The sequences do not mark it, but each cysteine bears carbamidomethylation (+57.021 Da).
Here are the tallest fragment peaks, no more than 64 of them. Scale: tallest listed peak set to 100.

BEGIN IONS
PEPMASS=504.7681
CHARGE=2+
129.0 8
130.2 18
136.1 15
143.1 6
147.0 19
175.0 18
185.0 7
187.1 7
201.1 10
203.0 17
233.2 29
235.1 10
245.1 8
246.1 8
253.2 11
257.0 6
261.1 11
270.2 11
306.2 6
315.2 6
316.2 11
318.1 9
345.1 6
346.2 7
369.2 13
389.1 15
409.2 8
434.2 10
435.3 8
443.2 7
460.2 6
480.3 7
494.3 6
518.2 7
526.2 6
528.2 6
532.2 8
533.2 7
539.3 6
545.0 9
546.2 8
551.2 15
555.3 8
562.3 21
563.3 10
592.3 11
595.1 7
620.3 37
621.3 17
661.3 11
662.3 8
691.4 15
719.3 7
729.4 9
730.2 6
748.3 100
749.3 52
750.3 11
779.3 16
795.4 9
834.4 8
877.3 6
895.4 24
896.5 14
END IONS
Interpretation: IFSVQQMR, probability 0.99
Modified residues: none | Theoretical neutral mass: 1007.5222 Da | Precursor error: -0.6 ppm | Explained intensity: 39% | Cleavages seen: 7 of 7 | Organism: Trichodesmium erythraeum | Observed mass: 1007.522 Da | Order not fixed by the main ion series: none
Marked peaks: 175.0 (y1), 233.2 (a2), 261.1 (b2), 306.2 (y2), 434.2 (y3), 562.3 (y4), 563.3 (y4 13C), 661.3 (y5), 748.3 (y6), 749.3 (y6 13C), 834.4 (b7), 877.3 (y7-H2O), 895.4 (y7), 896.5 (y7 13C)

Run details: The sample was prepared from Trichodesmium erythraeum IMS101. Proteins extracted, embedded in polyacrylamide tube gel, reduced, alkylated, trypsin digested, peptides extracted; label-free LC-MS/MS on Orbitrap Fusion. Recorded for this sample: strain: IMS101. Digested with trypsin. Which instrument? Orbitrap Fusion. Fragment m/z values are accurate only to about 0.5.